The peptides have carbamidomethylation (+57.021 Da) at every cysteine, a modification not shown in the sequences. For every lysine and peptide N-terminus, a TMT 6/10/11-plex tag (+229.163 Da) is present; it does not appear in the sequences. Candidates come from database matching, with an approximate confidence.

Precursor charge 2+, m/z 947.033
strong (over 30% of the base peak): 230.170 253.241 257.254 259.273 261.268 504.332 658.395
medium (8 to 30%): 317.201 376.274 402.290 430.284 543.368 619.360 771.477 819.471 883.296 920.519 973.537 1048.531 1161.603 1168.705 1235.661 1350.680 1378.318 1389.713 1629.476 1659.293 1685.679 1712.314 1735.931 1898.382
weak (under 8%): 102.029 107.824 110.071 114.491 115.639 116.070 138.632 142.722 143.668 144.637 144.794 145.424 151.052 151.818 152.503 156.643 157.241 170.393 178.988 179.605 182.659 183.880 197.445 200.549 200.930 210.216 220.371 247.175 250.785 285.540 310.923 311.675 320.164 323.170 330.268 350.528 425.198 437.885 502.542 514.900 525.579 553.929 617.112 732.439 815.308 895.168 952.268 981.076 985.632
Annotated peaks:
376.274: y1 +K
504.332: y2 +Q
619.360: y3 +D
732.439: y4 +I
819.471: y5 +S
920.519: y6 +T
1235.661: y9 +LSD
1350.680: y10 +D
317.201: b1 +S
430.284: b2 +L
543.368: b3 +L
658.395: b4 +D
771.477: b5 +L
973.537: b7 +SD
1161.603: b9 +TS
1389.713: b11 +ID
402.290: a2
230.170: whole tag
Suggested sequence: SLLDLSDTSIDQK (confidence 99%)
Chemical formula: C76[13C]8H143N17[15N]2O29
Protein: NAD(P)H oxidase (H2O2-forming) (MGAL_10B090349, A0A8B6GX76)
Species: Mytilus galloprovincialis
Neutral mass: 1892.051 Da
Order taken from the database: S6-D7

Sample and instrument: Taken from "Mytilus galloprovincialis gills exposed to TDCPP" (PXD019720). Sample organism: Mytilus galloprovincialis. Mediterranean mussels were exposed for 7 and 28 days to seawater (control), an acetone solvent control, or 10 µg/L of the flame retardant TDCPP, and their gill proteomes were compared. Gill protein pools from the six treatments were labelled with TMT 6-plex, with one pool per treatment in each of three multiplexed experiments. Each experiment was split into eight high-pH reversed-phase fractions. The sample: run type: fraction series; material: gills; mixed conditions: control, solvent control (acetone) and TDCPP 10 µg/L at 7 and 28 days; extract: high pH reversed-phase peptide fraction; fraction: fraction 4. The protease used was trypsin. The instrument used was LTQ Orbitrap Elite.